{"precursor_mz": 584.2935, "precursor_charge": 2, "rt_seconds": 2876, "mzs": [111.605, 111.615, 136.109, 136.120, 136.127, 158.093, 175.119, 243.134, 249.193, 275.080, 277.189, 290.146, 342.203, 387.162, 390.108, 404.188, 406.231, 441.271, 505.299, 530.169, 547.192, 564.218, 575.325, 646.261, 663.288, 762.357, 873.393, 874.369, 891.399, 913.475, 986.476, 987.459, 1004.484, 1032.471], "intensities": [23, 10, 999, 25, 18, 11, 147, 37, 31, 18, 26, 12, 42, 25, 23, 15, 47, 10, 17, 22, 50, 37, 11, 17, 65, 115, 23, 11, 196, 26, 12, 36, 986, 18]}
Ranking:
1) [Dimethyl:2H(4)]-MIEVVC[Carbamidomethyl]NDR - probable
Molecular formula: C47H78[2H]4N14O16S2
Calculated mass: 1166.5726 Da
Precursor error: -0.1 ppm
Share of listed intensity explained: 95%
Backbone bonds with an ion: 8 of 8
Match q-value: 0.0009
Measured neutral mass: 1166.572 Da
Order taken from the database: none
Peak identities:
136.109,a1+
158.093,y1-NH3+
175.119,y1+
243.134,internal IE
249.193,a2+
275.080,internal C[Carbamidomethyl]N
277.189,b2+
290.146,y2+
342.203,internal IEV
387.162,y3-NH3+
390.108,internal C[Carbamidomethyl]ND
404.188,y3+
406.231,b3+
441.271,internal IEVV
505.299,b4+
547.192,y4-NH3+
564.218,y4+
646.261,y5-NH3+
663.288,y5+
762.357,y6+
873.393,y7-H2O+
874.369,y7-NH3+
891.399,y7+
986.476,y8-H2O+
987.459,y8-NH3+
1004.484,y8+

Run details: The sample under study is from Mus musculus. Sample details: strain: C57BL/6; material: primary cortical neurons (embryonic, 7 days in vitro); medium: neurobasal medium with B27; extract: N-terminal peptide enrichment (TAILS); fraction: fraction 1. The enzyme used for digestion was trypsin. Peptides were fragmented with HCD and the spectra were recorded on LTQ Orbitrap.